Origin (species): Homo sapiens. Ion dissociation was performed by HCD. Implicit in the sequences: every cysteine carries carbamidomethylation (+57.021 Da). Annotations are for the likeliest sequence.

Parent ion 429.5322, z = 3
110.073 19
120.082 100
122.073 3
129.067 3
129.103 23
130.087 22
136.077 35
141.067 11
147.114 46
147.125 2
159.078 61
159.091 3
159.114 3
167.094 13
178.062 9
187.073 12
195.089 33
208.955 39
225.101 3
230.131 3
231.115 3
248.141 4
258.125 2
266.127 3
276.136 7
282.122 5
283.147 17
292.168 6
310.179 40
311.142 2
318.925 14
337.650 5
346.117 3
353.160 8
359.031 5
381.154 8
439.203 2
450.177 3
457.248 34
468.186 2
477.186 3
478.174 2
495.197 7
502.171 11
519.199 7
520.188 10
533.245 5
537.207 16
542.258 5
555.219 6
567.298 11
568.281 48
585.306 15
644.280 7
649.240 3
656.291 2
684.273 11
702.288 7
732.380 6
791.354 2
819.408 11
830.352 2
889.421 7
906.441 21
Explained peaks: 147.114 = y1, 310.179 = y2, 457.248 = y3, 585.306 = y4, 732.380 = y5, 819.408 = y6, 906.441 = y7, 187.073 = b2, 381.154 = b4, 468.186 = b5, 555.219 = b6, 702.288 = b7, 830.352 = b8, 129.103 = y1-H2O, 130.087 = y1-NH3, 292.168 = y2-H2O, 567.298 = y4-H2O, 568.281 = y4-NH3, 889.421 = y7-NH3, 450.177 = b5-H2O, 537.207 = b6-H2O, 684.273 = b7-H2O, 159.078 = a2, 353.160 = a4, 129.067 = internal AG, 167.094 = internal GH-CO, 195.089 = internal GH, 225.101 = internal HS, 248.141 = internal FQ-CO, 266.127 = internal AGH, 276.136 = internal FQ, 282.122 = internal GHS, 283.147 = internal FY-CO, 311.142 = internal FY, 439.203 = internal QFY, 110.073 = imm(H), 120.082 = imm(F), 136.077 = imm(Y)
Proposed peptides:
1) DAGHSSFQFYK (0.99)
Molecular formula: C59H79N15O18
Share of listed intensity explained: 80%
Backbone bonds with an ion: 8 of 10
Protein: Cathepsin L2 (CTSV, O60911)
Order not shown by the fragments: D1-A2, G3-H4